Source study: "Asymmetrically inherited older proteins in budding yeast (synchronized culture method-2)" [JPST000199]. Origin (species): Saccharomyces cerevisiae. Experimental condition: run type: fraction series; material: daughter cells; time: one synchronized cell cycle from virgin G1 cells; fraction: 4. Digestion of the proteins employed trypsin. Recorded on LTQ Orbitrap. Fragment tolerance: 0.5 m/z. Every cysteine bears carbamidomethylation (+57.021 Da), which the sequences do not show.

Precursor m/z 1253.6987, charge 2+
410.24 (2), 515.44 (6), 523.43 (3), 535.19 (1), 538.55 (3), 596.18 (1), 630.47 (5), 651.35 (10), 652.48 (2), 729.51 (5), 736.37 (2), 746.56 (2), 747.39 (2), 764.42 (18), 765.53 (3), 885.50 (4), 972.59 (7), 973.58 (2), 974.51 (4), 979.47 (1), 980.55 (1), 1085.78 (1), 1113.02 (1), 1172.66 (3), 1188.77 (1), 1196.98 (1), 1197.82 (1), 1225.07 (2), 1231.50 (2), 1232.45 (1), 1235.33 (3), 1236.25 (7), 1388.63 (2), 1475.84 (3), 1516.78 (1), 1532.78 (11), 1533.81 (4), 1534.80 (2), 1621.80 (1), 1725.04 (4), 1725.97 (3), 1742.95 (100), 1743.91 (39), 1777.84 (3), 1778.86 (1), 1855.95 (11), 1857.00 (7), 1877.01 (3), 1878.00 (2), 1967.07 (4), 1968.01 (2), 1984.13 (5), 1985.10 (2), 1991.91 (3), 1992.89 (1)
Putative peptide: IPAAAVQIPIGSESSLSGVVDLINR
How sure: 99%
Close rivals: none in contention
Intensity explained: 84%; Taxon: Saccharomyces cerevisiae; Residues the ladder does not order: I1-V6, P9-I10, S12-S14, S15-L16, G18-V19, L22-R25
Peak labels: 1742.95 [y17+], 1743.91 [y17+ iso1], 764.42 [b8+], 1532.78 [y15+], 1855.95 [y18+], 651.35 [b7+], 972.59 [y9+], 1857.00 [y18+ iso1], 515.44 [y4+], 1984.13 [y19+], 729.51 [y6+], 1533.81 [y15+ iso1], 1725.04 [y17-H2O+], 1967.07 [y19-NH3+], 885.50 [y8+], 974.51 [b10+], 1877.01 [b20+], 1777.84 [b19+], 523.43 [b6+], 1991.91 [b21+], 765.53 [b8+ iso1], 1475.84 [y14+], 1172.66 [y11+], 1878.00 [b20+ iso1], 1985.10 [y19+ iso1], 652.48 [b7+ iso1], 973.58 [y9+ iso1], 1968.01 [y19-NH3+ iso1], 1992.89 [b21+ iso1], 1778.86 [b19+ iso1]